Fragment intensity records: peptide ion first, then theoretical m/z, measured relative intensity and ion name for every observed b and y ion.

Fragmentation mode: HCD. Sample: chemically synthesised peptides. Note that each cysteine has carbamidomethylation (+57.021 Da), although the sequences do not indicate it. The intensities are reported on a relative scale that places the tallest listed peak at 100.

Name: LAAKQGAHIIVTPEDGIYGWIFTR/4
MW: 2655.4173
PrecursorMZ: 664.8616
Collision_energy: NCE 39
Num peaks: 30
175.119 28 y1
185.128 15 b2
256.166 3 b3
276.167 12 y2
361.703 3 y5(2+)
389.222 29 b8(2+)
401.912 1 b12(3+)
423.235 42 y3
445.764 27 b9(2+)
502.306 21 b10(2+)
512.319 3 b5
536.319 48 y4
551.840 14 b11(2+)
602.364 20 b12(2+)
640.378 5 b7
715.412 3 b14(2+)
722.398 32 y5
745.404 2 b21(3+)
772.925 2 b15(2+)
777.437 13 b8
779.420 100 y6
801.436 14 b16(2+)
857.978 2 b17(2+)
890.521 14 b9
942.483 82 y7
1003.605 12 b10
1102.673 11 b11
1112.589 2 y9
1203.721 14 b12
1227.616 2 y10

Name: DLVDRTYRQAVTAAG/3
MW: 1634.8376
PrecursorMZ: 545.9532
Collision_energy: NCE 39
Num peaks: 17
147.076 49 y2
218.114 2 y3
229.118 32 b2
328.187 5 b3
489.267 3 y6
510.267 26 b8(2+)
574.296 13 b9(2+)
597.323 3 y11(2+)
599.315 5 b5
609.815 40 b10(2+)
659.349 36 b11(2+)
700.362 3 b6
704.371 6 y13(2+)
709.873 100 b12(2+)
745.392 40 b13(2+)
780.910 2 b14(2+)
863.426 3 b7

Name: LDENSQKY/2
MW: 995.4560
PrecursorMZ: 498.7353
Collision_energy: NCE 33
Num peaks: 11
182.081 21 y1
229.118 64 b2
310.176 51 y2
358.161 10 b3
438.235 8 y3
472.204 6 b4
525.267 23 y4
559.236 4 b5
639.310 29 y5
768.352 56 y6
883.379 100 y7